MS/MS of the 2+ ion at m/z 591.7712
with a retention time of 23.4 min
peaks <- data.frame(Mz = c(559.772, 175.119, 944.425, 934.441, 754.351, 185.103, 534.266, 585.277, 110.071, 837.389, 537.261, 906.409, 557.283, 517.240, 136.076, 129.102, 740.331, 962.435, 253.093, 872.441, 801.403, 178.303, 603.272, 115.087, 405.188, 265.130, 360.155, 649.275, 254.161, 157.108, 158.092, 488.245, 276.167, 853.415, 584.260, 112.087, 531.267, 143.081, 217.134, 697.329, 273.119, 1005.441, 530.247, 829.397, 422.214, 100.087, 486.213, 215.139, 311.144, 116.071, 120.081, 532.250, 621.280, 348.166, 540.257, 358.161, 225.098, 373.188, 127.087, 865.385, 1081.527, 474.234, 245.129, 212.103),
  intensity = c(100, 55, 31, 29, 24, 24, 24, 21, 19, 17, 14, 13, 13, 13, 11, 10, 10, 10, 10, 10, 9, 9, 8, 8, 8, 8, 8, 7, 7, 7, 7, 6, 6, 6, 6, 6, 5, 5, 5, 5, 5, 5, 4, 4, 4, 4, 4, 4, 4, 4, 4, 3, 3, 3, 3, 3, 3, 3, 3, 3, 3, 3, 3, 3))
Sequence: [Formyl]-RPM[Oxidation]GYPFDR (confidence 85%) or other (confidence 15%)
Backbone bonds with an ion: 5 of 8 | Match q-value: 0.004 | Neutral mass: 1181.528 Da | Order not shown by the fragments: P2-M3, P6-D8
Peak annotations: 112.09 Imm-R-NH3, 120.08 Imm-F, 136.08 Imm-Y, 157.11 a1, 158.09 y1-NH3, 175.12 y1, 185.10 b1, 254.16 a2, 265.13 b2-NH3, 273.12 y2-NH3, 360.16 internal PFD, 422.21 b4-CH4SO, 486.21 b4, 517.24 y4-NH3, 534.27 y4, 559.77 p-CH4SO^2, 585.28 b5-CH4SO, 621.28 a5, 649.28 b5, 697.33 y5, 754.35 y6, 829.40 b7-CH4SO, 837.39 y7-CH4SO, 934.44 y8-CH4SO, 944.43 b8-CH4SO

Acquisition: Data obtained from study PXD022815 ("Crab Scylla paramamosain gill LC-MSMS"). Species sampled: Scylla paramamosain. Proteins were subjected to digestion with trypsin. Fragmentation by HCD; spectra measured on Orbitrap Fusion Lumos.